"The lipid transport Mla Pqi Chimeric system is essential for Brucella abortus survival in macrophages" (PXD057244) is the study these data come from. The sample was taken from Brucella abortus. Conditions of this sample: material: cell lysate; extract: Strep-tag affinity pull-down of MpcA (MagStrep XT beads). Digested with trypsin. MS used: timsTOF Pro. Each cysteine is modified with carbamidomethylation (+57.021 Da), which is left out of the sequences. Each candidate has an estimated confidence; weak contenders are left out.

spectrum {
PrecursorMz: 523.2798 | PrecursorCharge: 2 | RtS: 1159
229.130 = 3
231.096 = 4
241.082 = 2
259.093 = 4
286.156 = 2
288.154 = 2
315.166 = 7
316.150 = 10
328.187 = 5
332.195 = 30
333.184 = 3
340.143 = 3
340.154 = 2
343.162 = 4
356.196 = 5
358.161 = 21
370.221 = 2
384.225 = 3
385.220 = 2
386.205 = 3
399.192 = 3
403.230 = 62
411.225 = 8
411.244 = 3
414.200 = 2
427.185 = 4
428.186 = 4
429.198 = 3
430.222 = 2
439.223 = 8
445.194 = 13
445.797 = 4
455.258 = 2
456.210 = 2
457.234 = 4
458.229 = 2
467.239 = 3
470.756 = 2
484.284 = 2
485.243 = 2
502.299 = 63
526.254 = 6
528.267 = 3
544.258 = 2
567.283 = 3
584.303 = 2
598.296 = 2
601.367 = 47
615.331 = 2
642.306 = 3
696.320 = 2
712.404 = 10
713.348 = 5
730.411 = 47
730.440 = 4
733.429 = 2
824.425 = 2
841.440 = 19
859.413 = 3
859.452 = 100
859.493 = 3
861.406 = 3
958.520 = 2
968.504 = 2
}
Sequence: SVEEVVANAK, very high, 99%
Elemental formula: C44H76N12O17; Precursor error: -0.1 ppm; Cleavages seen: 7 of 9; Protein match: Succinate--CoA ligase [ADP-forming] subunit beta (sucC, Q57AX2); Species: Brucella abortus; Observed mass: 1044.545 Da; Order not fixed by the main ion series: N8-K10
Peak labels: 332.195 y_3 +NAK; 403.230 y_4 +A; 502.299 y_5 +V; 601.367 y_6 +V; 730.411 y_7 +E; 859.452 y_8 +E; 958.520 y_9 +V; 316.150 b_3 +SVE; 445.194 b_4 +E; 544.258 b_5 +V; 315.166 y_3-NH3; 385.220 y_4-H2O; 386.205 y_4-NH3; 712.404 y_7-H2O; 841.440 y_8-H2O; 470.756 y_9-H2O²⁺; 427.185 b_4-H2O; 526.254 b_5-H2O; 288.154 a_3; 231.096 int EE-CO; 241.082 int EE-H2O; 259.093 int EE; 328.187 int EVV; 356.196 int VANA; 358.161 int VEE; 384.225 int VVAN